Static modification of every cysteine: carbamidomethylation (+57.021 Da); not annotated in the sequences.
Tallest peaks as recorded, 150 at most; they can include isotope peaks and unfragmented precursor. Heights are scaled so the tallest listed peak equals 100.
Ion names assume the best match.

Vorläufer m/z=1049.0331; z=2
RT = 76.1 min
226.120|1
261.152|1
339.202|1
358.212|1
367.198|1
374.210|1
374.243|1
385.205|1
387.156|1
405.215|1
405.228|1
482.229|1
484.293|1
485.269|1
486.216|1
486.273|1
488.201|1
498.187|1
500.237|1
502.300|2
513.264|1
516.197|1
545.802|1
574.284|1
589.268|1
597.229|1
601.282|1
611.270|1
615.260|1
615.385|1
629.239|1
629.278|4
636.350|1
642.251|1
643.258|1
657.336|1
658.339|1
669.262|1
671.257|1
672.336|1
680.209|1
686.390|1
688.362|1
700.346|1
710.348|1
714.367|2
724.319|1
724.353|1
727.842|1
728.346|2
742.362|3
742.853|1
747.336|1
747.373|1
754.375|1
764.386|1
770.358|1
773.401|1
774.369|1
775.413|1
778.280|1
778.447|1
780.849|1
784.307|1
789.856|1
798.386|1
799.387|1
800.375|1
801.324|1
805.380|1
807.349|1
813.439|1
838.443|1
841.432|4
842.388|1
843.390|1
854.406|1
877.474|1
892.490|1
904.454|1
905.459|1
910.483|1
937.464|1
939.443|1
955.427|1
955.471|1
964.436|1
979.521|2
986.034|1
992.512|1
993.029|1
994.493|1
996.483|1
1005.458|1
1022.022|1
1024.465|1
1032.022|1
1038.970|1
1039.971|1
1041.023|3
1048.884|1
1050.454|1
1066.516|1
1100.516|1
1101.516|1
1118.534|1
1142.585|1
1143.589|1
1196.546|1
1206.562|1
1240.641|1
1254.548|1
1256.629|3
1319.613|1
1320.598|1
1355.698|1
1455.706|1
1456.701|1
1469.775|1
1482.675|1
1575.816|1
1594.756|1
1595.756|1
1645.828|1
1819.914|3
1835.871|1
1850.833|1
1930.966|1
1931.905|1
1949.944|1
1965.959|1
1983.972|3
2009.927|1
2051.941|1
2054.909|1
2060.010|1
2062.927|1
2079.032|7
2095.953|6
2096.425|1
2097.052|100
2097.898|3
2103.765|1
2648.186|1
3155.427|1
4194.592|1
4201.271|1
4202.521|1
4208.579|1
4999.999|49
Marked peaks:
367.198,b4-H2O
374.243,y3
385.205,b4
482.229,b5-H2O
485.269,y4-NH3
500.237,b5
502.300,y4
601.282,a6
611.270,b6-H2O
615.385,y5
629.278,b6
714.367,a7
724.353,b7-H2O
742.362,b7
778.447,y6
813.439,a8
841.432,b8
892.490,y7
937.464,b9-H2O
955.471,b9
979.521,y8
1100.516,b10-H2O
1101.516,b10-H2O M+1
1118.534,b10
1142.585,y9
1256.629,y10
1319.613,b12
1355.698,y11
1482.675,b13
1965.959,y17-H2O
1983.972,y17
2097.052,p
Assignment: LPSSDELVNYSNYLQLNK [strong, 90%]
PTMs: none; Molecular formula: C93H145N23O32; Theoretical neutral mass: 2096.0426 Da; Mass error: +4.3 ppm; Share of listed intensity explained: 57%; Bond coverage: 13 of 17; Residues whose order the peaks leave open: P2-S4, L16-K18

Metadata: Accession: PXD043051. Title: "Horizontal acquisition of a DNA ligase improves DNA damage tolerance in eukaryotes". The sample was sourced from Adineta vaga. Protease used: trypsin. Tandem mass spectra were obtained on timsTOF Pro.